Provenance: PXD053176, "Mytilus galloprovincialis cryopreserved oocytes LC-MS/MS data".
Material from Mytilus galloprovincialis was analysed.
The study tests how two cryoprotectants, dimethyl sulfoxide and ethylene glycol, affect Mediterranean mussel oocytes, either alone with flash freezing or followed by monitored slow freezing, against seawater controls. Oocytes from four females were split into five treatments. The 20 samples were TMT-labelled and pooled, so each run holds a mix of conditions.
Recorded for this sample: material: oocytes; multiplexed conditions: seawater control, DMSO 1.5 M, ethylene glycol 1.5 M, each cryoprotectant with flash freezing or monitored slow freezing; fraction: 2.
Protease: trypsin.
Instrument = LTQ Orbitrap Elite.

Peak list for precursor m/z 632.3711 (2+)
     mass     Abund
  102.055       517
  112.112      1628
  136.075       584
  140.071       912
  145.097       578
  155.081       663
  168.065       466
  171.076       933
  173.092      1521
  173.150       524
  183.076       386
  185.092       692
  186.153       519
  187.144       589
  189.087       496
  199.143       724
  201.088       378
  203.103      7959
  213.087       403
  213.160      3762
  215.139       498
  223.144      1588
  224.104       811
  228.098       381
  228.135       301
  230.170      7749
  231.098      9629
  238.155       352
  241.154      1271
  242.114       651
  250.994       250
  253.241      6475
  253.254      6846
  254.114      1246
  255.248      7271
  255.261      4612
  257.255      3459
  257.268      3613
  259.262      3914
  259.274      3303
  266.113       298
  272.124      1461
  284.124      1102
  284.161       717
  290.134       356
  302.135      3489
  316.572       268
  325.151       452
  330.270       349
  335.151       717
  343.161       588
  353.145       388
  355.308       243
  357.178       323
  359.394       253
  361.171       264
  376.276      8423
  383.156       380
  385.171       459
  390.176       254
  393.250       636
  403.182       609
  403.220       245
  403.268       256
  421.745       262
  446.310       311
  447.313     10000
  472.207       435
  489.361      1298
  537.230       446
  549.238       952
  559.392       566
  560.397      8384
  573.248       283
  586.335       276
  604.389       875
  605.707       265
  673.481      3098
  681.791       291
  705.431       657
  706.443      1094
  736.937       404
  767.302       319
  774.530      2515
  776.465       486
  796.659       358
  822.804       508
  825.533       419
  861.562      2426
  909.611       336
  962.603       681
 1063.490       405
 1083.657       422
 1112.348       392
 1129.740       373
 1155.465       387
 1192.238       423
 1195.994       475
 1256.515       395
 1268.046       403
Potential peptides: {"TEATSTLLAK(tmt)": 0.99}
Calculated mass: 1262.7285 Da; Error: -0.7 ppm; Intensity explained: 46%; Precursor neutral mass: 1262.728 Da
Fragment assignments: y2 (447.31); b2 (231.10); y1 (376.28); y3 (560.40); a2 (203.10); intact tag (230.17); b3 (302.14); y4 (673.48); y5 (774.53); y6 (861.56); TST-H2O internal (272.12); b3-H2O (284.12); y7 (962.60); b4 (403.18); imm(E) (102.06); b4-H2O (385.17); b5-H2O (472.21); b2-H2O (213.09); TST internal (290.13); b6-H2O (573.25); ATST internal (361.17); TSTL internal (403.22)